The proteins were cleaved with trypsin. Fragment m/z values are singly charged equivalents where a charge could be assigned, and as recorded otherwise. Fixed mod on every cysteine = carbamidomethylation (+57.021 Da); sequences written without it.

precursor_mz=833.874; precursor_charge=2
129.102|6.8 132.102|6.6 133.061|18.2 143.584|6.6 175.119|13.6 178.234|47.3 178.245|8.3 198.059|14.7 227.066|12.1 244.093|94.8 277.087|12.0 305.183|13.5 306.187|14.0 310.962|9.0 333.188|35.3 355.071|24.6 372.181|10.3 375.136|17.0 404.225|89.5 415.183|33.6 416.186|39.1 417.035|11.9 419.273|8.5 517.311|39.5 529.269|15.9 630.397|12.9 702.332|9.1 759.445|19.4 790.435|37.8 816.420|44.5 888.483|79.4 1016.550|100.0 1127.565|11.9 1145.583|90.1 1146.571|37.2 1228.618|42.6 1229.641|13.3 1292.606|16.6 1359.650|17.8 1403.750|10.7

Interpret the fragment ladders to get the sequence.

At charge 2+, a precursor m/z of 833.874 gives a neutral mass of 1665.733 Da.

y ions in order from the C-terminus, measured from water plus a proton (19.018):
y1 175.119: +156.101 = R
y3 333.188: +158.069 = maybe A + S, or G + T; order not shown
y4 404.225: +71.037 = A
y5 517.311: +113.086 = L/I
y6 630.397: +113.086 = L/I
y7 759.445: +129.048 = E
y8 888.483: +129.038 = E
y9 1016.550: +128.067 = Q
y10 1145.583: +129.033 = E
y11 1292.606: +147.023 = M(+15.99)
Taking the last y ion from MH+ leaves 374.13 = a stretch of undetermined residues

Series: b; read from: N-terminus; start: a proton (1.007):
b2 244.093: +243.086 = maybe D + Q, or E + N, or G + W; order not shown
b3 375.136: +131.043 = M

That gives [gap 243.086]MM[Oxidation]EQEELLA[gap 158.069]R; these steps do not settle the rest. Any L could be I.

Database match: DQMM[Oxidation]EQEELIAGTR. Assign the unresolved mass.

Gap 243.086 -> DQ (243.086)
Gap 158.069 -> GT (158.069)
Total: 1665.734 Da calculated, 1665.733 Da from the precursor.

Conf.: 0.99
Peak assignments: 175.119 y1; 333.188 y3; 404.225 y4; 517.311 y5; 630.397 y6; 759.445 y7; 888.483 y8; 1016.550 y9; 1145.583 y10; 1292.606 y11; 244.093 b2; 375.136 b3; 1127.565 y10-H2O; 1228.618 y11-CH4SO; 227.066 b2-NH3; 277.087 internal M[Oxidation]E; 372.181 internal EEL